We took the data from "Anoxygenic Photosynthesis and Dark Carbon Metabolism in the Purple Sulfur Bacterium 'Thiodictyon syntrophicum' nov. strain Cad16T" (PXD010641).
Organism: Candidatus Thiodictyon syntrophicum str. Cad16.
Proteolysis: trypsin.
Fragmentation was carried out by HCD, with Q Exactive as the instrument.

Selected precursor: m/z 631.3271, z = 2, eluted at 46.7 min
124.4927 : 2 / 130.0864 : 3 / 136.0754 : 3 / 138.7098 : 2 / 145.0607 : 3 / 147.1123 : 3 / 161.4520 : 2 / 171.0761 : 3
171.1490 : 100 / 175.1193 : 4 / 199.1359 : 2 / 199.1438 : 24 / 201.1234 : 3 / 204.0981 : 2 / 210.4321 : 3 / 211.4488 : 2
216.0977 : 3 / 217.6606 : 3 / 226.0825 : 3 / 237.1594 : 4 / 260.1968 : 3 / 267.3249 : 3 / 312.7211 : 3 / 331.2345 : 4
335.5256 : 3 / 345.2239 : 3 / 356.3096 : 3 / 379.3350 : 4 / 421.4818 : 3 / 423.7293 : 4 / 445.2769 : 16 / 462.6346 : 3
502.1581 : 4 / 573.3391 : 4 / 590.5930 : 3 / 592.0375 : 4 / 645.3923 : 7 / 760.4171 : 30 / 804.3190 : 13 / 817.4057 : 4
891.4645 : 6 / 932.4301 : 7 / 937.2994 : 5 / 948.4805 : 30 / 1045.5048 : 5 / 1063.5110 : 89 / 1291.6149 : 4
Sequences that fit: {"VVDGMDTVNAIK": "99%"}
Molecular formula: C53H92N14O19S
Calculated mass: 1260.6384 Da
Bonds covered: 9 of 11
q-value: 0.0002
Neutral mass: 1260.640 Da
Order not shown by the fragments: T7-V8
Peak identities: a2 171.1490, y10 1063.5110, y9 948.4805, y7 760.4171, b2 199.1438, y4 445.2769, y6 645.3923, y8 891.4645, y10-H2O 1045.5048, y3 331.2345, y1 147.1123, y1-NH3 130.0864, internal TV 201.1234, y2 260.1968